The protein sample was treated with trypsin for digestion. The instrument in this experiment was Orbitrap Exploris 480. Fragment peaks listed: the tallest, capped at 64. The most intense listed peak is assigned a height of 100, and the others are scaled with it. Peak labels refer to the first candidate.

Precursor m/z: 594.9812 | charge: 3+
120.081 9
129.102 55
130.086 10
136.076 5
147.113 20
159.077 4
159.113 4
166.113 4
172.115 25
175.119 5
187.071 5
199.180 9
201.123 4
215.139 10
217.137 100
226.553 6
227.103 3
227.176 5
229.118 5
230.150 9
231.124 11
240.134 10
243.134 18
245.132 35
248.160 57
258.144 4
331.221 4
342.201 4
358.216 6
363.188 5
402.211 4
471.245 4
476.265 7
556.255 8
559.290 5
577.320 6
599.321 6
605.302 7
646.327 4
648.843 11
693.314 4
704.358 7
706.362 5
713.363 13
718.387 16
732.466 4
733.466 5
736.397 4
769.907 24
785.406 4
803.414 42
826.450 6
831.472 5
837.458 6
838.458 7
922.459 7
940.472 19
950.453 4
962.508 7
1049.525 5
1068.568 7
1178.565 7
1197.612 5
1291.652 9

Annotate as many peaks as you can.
| m/z | ion |
|---|---|
| 147.113 | y1 |
| 248.160 | y2 |
| 363.188 | y3 |
| 577.320 | y5 |
| 706.362 | y6 |
| 803.414 | y7 |
| 402.211 | y7^2 |
| 940.472 | y8 |
| 1068.568 | y9 |
| 1197.612 | y10 |
| 648.843 | y11^2 |
| 713.363 | y12^2 |
| 769.907 | y13^2 |
| 826.450 | y14^2 |
| 245.132 | b2 |
| 358.216 | b3 |
| 129.102 | y1-18 |
| 130.086 | y1-17 |
| 230.150 | y2-18 |
| 785.406 | y7-18 |
| 922.459 | y8-18 |
| 704.358 | y12-18^2 |
| 962.508 | b8-18 |
| 217.137 | a2 |
| 199.180 | internal LL-28 |
| 201.123 | internal EV-28 |
| 215.139 | internal TL |
| 227.103 | internal PE |
| 227.176 | internal LL |
| 229.118 | internal EV |
| 240.134 | internal EK-18 |
| 243.134 | internal LE |
| 258.144 | internal EK |
| 342.201 | internal LEV |
| 471.245 | internal LEVE |

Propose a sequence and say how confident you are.
MLLEVEKHPETLDTK (near certain, 99%)

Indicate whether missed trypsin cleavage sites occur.
Yes; the enzyme missed 1, after K7.

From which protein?
DNA-directed RNA polymerase subunit beta (rpoB, H9UF09), residues 392 to 406.

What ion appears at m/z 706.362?
Identity of m/z 706.362: y6 - the last 6 residues (ETLDTK), charge 1+.